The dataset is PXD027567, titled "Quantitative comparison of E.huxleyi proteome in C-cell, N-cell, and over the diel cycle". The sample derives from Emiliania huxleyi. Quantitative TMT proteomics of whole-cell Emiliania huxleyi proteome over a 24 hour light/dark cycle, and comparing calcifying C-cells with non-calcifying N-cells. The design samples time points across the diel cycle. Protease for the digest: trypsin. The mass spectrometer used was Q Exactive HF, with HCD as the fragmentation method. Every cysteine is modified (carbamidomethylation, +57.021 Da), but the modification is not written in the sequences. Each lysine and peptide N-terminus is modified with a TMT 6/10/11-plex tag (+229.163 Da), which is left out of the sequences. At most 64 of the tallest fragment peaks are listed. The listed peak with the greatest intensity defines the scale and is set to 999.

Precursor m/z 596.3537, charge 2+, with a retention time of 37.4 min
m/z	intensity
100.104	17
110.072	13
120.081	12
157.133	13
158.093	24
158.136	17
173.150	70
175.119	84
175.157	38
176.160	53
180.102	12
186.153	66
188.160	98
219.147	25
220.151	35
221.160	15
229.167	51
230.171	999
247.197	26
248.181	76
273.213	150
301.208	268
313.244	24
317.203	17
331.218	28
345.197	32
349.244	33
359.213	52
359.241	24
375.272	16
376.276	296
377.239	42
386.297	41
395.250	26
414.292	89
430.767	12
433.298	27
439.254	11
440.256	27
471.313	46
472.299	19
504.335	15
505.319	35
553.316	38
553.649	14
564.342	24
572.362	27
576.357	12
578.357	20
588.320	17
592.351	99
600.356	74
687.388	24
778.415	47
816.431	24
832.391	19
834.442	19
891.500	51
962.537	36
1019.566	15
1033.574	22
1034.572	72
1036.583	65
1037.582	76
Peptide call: ALGESEK (99%)
Modified residues: only the fixed ones; Theoretical neutral mass: 1190.6912 Da; Precursor mass error: +1.3 ppm; Explained intensity: 59%; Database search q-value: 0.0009; Protein: CRAL-TRIO domain-containing protein (EMIHUDRAFT_357995, R1BMI0); Position in protein: 49-55; Taxon: Emiliania huxleyi; Order not fixed by the main ion series: none
Annotation:
| m/z | ion |
|---|---|
| 230.171 | intact tag |
| 273.213 | a1+ |
| 301.208 | b1+ |
| 376.276 | y1+ |
| 386.297 | a2+ |
| 414.292 | b2+ |
| 471.313 | b3+ |
| 505.319 | y2+ |
| 572.362 | a4+ |
| 592.351 | y3+ |
| 600.356 | b4+ |
| 687.388 | b5+ |
| 778.415 | y5+ |
| 816.431 | b6+ |
| 891.500 | y6+ |